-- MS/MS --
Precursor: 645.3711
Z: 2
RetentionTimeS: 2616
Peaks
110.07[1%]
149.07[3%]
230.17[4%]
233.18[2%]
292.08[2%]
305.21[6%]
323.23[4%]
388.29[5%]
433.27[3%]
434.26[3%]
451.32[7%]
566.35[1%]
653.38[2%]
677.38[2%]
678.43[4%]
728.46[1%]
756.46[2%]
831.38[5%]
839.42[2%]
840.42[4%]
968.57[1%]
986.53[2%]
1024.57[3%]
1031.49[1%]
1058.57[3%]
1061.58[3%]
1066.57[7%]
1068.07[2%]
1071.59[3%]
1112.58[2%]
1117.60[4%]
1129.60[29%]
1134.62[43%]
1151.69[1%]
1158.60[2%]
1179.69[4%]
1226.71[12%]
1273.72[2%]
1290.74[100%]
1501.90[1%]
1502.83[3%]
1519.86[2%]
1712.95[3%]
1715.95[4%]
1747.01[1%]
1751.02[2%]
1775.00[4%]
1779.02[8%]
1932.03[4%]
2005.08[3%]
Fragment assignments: y1 +K(tmtpro) at 451.32, y2 +D at 566.35, y3 +S at 653.38, b2 +(tmtpro)-GA at 433.27, b6 at 839.42, intact tag at 305.21
Shortlist:
1. (tmtpro)-GAGFSDK(tmtpro), 45%
Observed mass: 1288.728 Da

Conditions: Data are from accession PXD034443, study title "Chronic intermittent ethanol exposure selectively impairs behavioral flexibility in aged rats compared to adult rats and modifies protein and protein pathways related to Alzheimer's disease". Organism of origin: Rattus norvegicus. The sample: material: hippocampus; time: young adult (8 weeks old at start); tmt mix: ethanol gavage and water gavage rats; fraction: 4. Proteolysis: trypsin. The experiment used Q Exactive HF as its mass spectrometer.